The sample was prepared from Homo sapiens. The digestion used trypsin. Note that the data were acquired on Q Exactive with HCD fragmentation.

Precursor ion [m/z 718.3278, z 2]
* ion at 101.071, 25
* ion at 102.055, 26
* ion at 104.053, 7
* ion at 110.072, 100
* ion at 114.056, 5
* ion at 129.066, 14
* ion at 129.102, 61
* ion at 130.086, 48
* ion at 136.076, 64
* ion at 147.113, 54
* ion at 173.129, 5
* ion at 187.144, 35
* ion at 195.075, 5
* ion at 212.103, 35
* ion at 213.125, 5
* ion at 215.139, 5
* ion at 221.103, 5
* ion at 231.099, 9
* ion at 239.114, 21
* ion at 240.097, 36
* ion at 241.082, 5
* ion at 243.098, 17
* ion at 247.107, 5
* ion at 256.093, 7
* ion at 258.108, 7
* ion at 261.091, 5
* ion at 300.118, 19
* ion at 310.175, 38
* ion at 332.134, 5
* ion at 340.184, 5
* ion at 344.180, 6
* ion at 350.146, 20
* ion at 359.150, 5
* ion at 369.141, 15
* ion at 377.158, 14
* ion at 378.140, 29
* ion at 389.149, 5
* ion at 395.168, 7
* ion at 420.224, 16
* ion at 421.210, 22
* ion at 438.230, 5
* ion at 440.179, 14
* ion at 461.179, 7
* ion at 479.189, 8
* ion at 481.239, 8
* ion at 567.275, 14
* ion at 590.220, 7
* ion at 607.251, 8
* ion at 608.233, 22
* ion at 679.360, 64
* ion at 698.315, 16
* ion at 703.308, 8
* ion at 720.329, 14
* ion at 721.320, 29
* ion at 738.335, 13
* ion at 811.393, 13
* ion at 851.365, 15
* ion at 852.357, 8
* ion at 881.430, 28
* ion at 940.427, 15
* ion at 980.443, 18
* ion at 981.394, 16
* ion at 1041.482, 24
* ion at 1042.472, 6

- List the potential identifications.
  QEHTELMEQYK (very strong)

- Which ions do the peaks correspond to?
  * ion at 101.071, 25 [a1]
* ion at 102.055, 26 [imm(E)]
* ion at 104.053, 7 [imm(M)]
* ion at 110.072, 100 [imm(H)]
* ion at 114.056, 5 [?]
* ion at 129.066, 14 [?]
* ion at 129.102, 61 [y1-H2O]
* ion at 130.086, 48 [y1-NH3]
* ion at 136.076, 64 [imm(Y)]
* ion at 147.113, 54 [y1]
* ion at 173.129, 5 [?]
* ion at 187.144, 35 [?]
* ion at 195.075, 5 [?]
* ion at 212.103, 35 [?]
* ion at 213.125, 5 [?]
* ion at 215.139, 5 [?]
* ion at 221.103, 5 [internal HT-H2O]
* ion at 231.099, 9 [internal TE]
* ion at 239.114, 21 [internal HT]
* ion at 240.097, 36 [b2-H2O]
* ion at 241.082, 5 [b2-NH3]
* ion at 243.098, 17 [?]
* ion at 247.107, 5 [?]
* ion at 256.093, 7 [?]
* ion at 258.108, 7 [b2]
* ion at 261.091, 5 [internal ME]
* ion at 300.118, 19 [?]
* ion at 310.175, 38 [y2]
* ion at 332.134, 5 [?]
* ion at 340.184, 5 [?]
* ion at 344.180, 6 [internal TEL]
* ion at 350.146, 20 [?]
* ion at 359.150, 5 [?]
* ion at 369.141, 15 [?]
* ion at 377.158, 14 [b3-H2O]
* ion at 378.140, 29 [b3-NH3]
* ion at 389.149, 5 [internal MEQ]
* ion at 395.168, 7 [b3]
* ion at 420.224, 16 [y3-H2O]
* ion at 421.210, 22 [y3-NH3]
* ion at 438.230, 5 [y3]
* ion at 440.179, 14 [?]
* ion at 461.179, 7 [?]
* ion at 479.189, 8 [b4-NH3]
* ion at 481.239, 8 [internal HTEL]
* ion at 567.275, 14 [y4]
* ion at 590.220, 7 [?]
* ion at 607.251, 8 [b5-H2O]
* ion at 608.233, 22 [b5-NH3]
* ion at 679.360, 64 [?]
* ion at 698.315, 16 [y5]
* ion at 703.308, 8 [?]
* ion at 720.329, 14 [b6-H2O]
* ion at 721.320, 29 [b6-NH3]
* ion at 738.335, 13 [b6]
* ion at 811.393, 13 [y6]
* ion at 851.365, 15 [b7-H2O]
* ion at 852.357, 8 [b7-NH3]
* ion at 881.430, 28 [?]
* ion at 940.427, 15 [y7]
* ion at 980.443, 18 [?]
* ion at 981.394, 16 [b8-NH3]
* ion at 1041.482, 24 [y8]
* ion at 1042.472, 6 [?]